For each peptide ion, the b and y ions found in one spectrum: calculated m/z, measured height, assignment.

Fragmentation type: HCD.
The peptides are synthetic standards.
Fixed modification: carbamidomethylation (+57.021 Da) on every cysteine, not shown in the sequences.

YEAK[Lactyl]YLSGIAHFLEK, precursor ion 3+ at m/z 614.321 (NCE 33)
> 147.113 <39.89> <y1>
> 276.155 <11.87> <y2>
> 293.113 <69.87> <b2>
> 337.187 <9.61> <y5++>
> 364.150 <10.50> <b3>
> 372.706 <7.73> <y6++>
> 389.239 <10.82> <y3>
> 429.248 <2.54> <y7++>
> 457.758 <11.42> <y8++>
> 464.227 <1.71> <b7++>
> 501.274 <22.85> <y9++>
> 536.308 <26.64> <y4>
> 557.816 <9.45> <y10++>
> 564.266 <17.81> <b4>
> 639.348 <20.98> <y11++>
> 673.367 <38.99> <y5>
> 727.330 <8.91> <b5>
> 739.406 <10.85> <y12++>
> 744.404 <52.29> <y6>
> 774.925 <11.13> <y13++>
> 839.446 <4.97> <y14++>
> 857.488 <9.02> <y7>
> 914.509 <44.78> <y8>
> 984.467 <1.91> <b8>
> 1001.541 <100.00> <y9>
> 1114.625 <45.75> <y10>
> 1277.689 <54.35> <y11>

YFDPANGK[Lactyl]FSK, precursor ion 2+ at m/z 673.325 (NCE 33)
> 147.113 <28.00> <y1>
> 234.145 <22.25> <y2>
> 311.139 <60.64> <b2>
> 381.213 <39.58> <y3>
> 426.166 <46.19> <b3>
> 581.329 <22.05> <y4>
> 638.351 <100.00> <y5>

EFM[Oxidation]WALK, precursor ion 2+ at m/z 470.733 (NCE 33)
> 147.113 <100.00> <y1>
> 260.197 <71.09> <y2>
> 277.118 <4.47> <b2>
> 331.234 <67.82> <y3>
> 332.678 <3.96> <y5++>
> 406.212 <5.30> <y6++>
> 424.154 <3.58> <b3>
> 517.313 <77.25> <y4>
> 664.349 <37.48> <y5>
> 811.417 <5.34> <y6>

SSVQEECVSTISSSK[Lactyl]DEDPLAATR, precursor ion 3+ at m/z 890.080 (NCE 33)
> 175.119 <22.03> <y1>
> 276.167 <22.38> <y2>
> 347.204 <16.77> <y3>
> 418.241 <14.55> <y4>
> 531.241 <9.31> <b5>
> 531.325 <3.23> <y5>
> 594.299 <5.37> <y10++>
> 628.378 <100.00> <y6>
> 660.284 <4.17> <b6>
> 743.405 <19.64> <y7>
> 872.447 <21.55> <y8>
> 987.474 <47.56> <y9>
> 1187.590 <16.36> <y10>
> 1274.622 <16.04> <y11>
> 1361.654 <12.16> <y12>
> 1448.686 <24.01> <y13>

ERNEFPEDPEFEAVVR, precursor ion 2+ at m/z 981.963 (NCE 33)
> 175.119 <18.30> <y1>
> 444.293 <12.52> <y4>
> 529.237 <7.50> <b4>
> 644.314 <4.64> <y11++>
> 676.305 <4.19> <b5>
> 720.404 <8.00> <y6>
> 902.400 <5.80> <b7>
> 917.442 <8.28> <y15++>
> 946.499 <100.00> <y8>
> 1017.427 <84.23> <b8>
> 1243.523 <5.84> <b10>
> 1287.622 <16.44> <y11>
> 1434.690 <6.67> <y12>

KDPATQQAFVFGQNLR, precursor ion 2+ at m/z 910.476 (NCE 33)
> 175.119 <45.70> <y1>
> 244.129 <38.23> <b2>
> 288.203 <6.62> <y2>
> 402.246 <10.02> <y3>
> 412.219 <16.26> <b4>
> 513.267 <11.24> <b5>
> 530.305 <8.97> <y4>
> 587.326 <47.61> <y5>
> 734.394 <77.69> <y6>
> 788.915 <54.00> <y14++>
> 833.463 <70.36> <y7>
> 840.421 <8.17> <b8>
> 980.531 <86.47> <y8>
> 1051.568 <100.00> <y9>
> 1179.627 <97.85> <y10>
> 1290.648 <15.80> <b12>
> 1307.686 <58.69> <y11>
> 1408.733 <57.18> <y12>
> 1479.770 <27.86> <y13>
> 1576.823 <37.11> <y14>

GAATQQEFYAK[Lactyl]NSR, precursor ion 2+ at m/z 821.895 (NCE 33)
> 129.066 <14.05> <b2>
> 175.119 <27.17> <y1>
> 200.103 <19.64> <b3>
> 262.151 <12.49> <y2>
> 301.151 <20.32> <b4>
> 376.194 <27.64> <y3>
> 576.310 <27.42> <y4>
> 647.347 <53.81> <y5>
> 810.410 <71.19> <y6>
> 957.479 <75.88> <y7>
> 1086.521 <87.01> <y8>
> 1214.580 <100.00> <y9>
> 1342.639 <29.83> <y10>
> 1443.686 <10.00> <y11>